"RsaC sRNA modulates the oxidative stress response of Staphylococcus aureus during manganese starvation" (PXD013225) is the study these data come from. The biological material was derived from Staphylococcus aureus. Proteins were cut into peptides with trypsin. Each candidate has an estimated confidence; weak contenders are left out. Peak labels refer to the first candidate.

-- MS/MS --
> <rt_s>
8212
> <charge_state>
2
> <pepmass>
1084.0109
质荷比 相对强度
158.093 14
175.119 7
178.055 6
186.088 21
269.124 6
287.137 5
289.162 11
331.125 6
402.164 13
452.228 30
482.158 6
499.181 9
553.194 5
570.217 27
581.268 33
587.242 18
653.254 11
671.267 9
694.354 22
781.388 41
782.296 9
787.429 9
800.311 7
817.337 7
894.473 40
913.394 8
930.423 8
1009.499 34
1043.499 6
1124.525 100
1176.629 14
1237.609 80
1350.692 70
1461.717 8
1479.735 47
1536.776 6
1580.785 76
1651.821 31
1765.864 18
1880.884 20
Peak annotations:
175.119 → y1 +R
289.162 → y2 +N
452.228 → y3 +Y
581.268 → y4 +E
694.354 → y5 +L
781.388 → y6 +S
894.473 → y7 +L
1009.499 → y8 +D
1124.525 → y9 +D
1237.609 → y10 +I
1350.692 → y11 +L
1479.735 → y12 +E
1580.785 → y13 +T
1651.821 → y14 +A
1765.864 → y15 +N
1880.884 → y16 +D
186.088 → b2 +NA
287.137 → b3 +T
402.164 → b4 +D
587.242 → b6 +NA
817.337 → b8 +TE
930.423 → b9 +L
1043.499 → b10 +I
1461.717 → y12-18
269.124 → b3-18
499.181 → b5-17
570.217 → b6-17
671.267 → b7-17
800.311 → b8-17
913.394 → b9-17
158.093 → a2
331.125 → int. TDN
Best hit: NATDNATELIDDLSLEYNR
ID confidence: 99%
PTMs: none; Precursor mass error: -0.2 ppm; Explained intensity: 93%; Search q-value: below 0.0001; From protein: ATP synthase gamma chain (atpG, Q99SF4); Position in protein: 249-267; Organism: Staphylococcus aureus; Order not shown by the fragments: N1-A2